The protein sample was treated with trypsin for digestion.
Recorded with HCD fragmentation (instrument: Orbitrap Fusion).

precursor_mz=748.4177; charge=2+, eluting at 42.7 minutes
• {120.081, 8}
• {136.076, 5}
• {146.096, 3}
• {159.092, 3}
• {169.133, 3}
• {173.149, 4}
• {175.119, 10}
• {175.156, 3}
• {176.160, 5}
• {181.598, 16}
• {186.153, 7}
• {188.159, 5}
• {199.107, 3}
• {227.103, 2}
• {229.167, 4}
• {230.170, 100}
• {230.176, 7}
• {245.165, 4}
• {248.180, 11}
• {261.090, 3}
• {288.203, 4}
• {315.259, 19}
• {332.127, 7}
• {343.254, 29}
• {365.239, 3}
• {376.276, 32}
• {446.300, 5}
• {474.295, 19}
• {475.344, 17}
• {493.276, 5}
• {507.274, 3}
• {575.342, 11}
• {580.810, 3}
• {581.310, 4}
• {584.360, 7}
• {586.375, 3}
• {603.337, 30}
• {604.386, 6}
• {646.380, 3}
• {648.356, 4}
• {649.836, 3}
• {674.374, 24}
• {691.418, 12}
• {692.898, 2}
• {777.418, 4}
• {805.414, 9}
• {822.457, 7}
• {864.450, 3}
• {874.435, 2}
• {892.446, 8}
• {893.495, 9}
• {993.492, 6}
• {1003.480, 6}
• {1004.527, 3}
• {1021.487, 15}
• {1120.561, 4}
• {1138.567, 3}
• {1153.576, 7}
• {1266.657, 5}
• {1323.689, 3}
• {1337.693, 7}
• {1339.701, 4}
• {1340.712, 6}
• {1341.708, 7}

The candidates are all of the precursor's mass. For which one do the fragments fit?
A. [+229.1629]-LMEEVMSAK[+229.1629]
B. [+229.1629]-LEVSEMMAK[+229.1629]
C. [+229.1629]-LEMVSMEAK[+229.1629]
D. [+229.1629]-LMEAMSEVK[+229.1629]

Candidate D. b and y ion matches: 7 for A, 4 for B, 6 for C and 15 for D.

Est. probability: 0.99
Marked peaks: {"intact tag": 230.17, "y1": 376.28, "b3": 603.34, "b1": 343.25, "b4": 674.37, "a1": 315.26, "b2": 474.30, "y2": 475.34, "b7": 1021.49, "y4": 691.42, "a3": 575.34, "y6": 893.50, "b5": 805.41, "b6": 892.45, "y8": 1153.58, "internal MEA": 332.13, "y5": 822.46, "b7-H2O": 1003.48, "y3": 604.39, "a7": 993.49, "a2": 446.30, "b8": 1120.56, "a5": 777.42, "y7-H2O": 1004.53, "a4": 646.38, "a6": 864.45, "internal ME": 261.09, "y3-H2O": 586.38, "b6-H2O": 874.44}